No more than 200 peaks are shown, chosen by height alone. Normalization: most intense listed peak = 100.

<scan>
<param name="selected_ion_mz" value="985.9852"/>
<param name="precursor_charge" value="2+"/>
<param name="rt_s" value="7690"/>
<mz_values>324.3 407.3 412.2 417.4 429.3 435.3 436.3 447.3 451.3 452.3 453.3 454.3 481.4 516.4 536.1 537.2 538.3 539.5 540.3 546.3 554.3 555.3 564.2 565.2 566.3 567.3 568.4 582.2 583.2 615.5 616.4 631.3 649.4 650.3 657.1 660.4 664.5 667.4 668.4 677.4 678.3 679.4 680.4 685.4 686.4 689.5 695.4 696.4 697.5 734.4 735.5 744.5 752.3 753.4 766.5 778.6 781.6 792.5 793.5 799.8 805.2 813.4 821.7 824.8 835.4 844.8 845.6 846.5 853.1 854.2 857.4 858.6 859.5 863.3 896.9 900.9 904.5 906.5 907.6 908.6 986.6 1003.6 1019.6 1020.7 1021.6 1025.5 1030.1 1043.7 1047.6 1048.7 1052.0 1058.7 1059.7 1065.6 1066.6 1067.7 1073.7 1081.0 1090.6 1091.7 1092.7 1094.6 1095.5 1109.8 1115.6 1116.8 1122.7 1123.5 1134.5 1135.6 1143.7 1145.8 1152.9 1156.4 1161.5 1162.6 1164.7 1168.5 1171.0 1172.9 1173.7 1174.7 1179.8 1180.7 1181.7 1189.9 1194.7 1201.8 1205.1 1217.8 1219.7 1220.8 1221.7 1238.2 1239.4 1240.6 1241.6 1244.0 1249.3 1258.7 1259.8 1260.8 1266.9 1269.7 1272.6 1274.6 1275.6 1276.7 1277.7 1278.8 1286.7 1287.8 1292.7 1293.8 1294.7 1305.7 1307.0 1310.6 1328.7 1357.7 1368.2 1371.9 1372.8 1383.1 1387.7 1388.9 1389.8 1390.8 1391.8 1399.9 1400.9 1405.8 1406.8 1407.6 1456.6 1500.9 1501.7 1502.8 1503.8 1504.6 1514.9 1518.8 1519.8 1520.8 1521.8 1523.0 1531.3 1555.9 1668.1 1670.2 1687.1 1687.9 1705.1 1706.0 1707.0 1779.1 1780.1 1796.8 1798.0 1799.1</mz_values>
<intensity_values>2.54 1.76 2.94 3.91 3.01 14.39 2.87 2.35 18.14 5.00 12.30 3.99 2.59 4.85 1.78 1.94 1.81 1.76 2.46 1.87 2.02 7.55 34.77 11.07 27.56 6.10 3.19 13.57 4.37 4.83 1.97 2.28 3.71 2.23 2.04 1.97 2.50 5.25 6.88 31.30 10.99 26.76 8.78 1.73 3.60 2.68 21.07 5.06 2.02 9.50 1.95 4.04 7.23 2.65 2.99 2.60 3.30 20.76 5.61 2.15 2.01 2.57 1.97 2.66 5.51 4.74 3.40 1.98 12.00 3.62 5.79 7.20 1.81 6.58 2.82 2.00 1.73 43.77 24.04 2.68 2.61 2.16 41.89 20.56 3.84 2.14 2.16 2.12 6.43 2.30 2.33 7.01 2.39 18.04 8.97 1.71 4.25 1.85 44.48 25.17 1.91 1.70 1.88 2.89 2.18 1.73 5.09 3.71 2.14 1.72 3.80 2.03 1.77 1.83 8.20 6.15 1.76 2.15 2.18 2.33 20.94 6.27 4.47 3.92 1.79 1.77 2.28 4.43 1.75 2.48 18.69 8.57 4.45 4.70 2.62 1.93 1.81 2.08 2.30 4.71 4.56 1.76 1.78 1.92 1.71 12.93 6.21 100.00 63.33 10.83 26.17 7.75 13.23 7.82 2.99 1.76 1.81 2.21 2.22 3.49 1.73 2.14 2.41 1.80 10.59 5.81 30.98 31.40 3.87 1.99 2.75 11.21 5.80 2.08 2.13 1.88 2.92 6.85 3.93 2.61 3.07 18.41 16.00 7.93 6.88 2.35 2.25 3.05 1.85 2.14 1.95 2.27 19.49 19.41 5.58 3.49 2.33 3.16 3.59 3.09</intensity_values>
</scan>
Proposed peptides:
- EHWELGEALNIIDFER (99%)
Mods: none | Chemical formula: C89H131N23O28 | Precursor error: +1.2 ppm | Explained intensity: 70% | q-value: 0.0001 | Protein match: Serine--tRNA ligase (serS, Q6MRK1) | Stretches of unproven order: E1-H2, F14-E15
Peak annotations: 435.3 = b3-H2O+ | 436.3 = b3-H2O+ isotope | 451.3 = y3+ | 452.3 = y3+ isotope | 453.3 = b3+ | 454.3 = b3+ isotope | 554.3 = a4+ | 564.2 = b4-H2O+ | 565.2 = b4-H2O+ isotope | 566.3 = y4+ | 567.3 = y4+ isotope | 582.2 = b4+ | 583.2 = b4+ isotope | 667.4 = a5+ | 677.4 = b5-H2O+ | 678.3 = b5-H2O+ isotope | 679.4 = y5+ | 680.4 = y5+ isotope | 695.4 = b5+ or y12++ | 734.4 = b6-H2O+ | 735.5 = b6-H2O+ isotope | 752.3 = b6+ | 753.4 = b6+ isotope | 792.5 = y6+ | 793.5 = y6+ isotope | 853.1 = y14++ | 863.3 = b7-H2O+ | 906.5 = y7+ | 907.6 = y7+ isotope | 1019.6 = y8+ | 1020.7 = y8+ isotope | 1047.6 = b9-H2O+ | 1048.7 = b9-H2O+ isotope | 1065.6 = b9+ | 1066.6 = b9+ isotope | 1090.6 = y9+ | 1091.7 = y9+ isotope | 1161.5 = b10-H2O+ | 1201.8 = y10-H2O+ | 1219.7 = y10+ | 1220.8 = y10+ isotope | 1258.7 = y11-H2O+ | 1259.8 = y11-H2O+ isotope | 1274.6 = b11-H2O+ | 1276.7 = y11+ | 1277.7 = y11+ isotope | 1292.7 = b11+ | 1293.8 = b11+ isotope | 1387.7 = b12-H2O+ | 1388.9 = b12-H2O+ isotope | 1389.8 = y12+ | 1390.8 = y12+ isotope | 1405.8 = b12+ | 1406.8 = b12+ isotope | 1501.7 = y13-NH3+ | 1502.8 = b13-H2O+ | 1518.8 = y13+ | 1519.8 = y13+ isotope | 1520.8 = b13+ | 1521.8 = b13+ isotope | 1687.9 = y14-NH3+ | 1705.1 = y14+ | 1706.0 = y14+ isotope | 1796.8 = b15+ | 1798.0 = b15+ isotope

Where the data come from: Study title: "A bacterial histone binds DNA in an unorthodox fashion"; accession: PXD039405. Experimental condition: organism: Bdellovibrio bacteriovorus; material: cells; extract: sucrose gradient top fraction (soluble cytosolic proteins); method: LTQ Orbitrap Velos, CID, 120 min stepped gradient. The proteins underwent trypsin digestion. Which fragmentation method? CID. Low-resolution MS/MS; allow 0.5 m/z on fragment masses.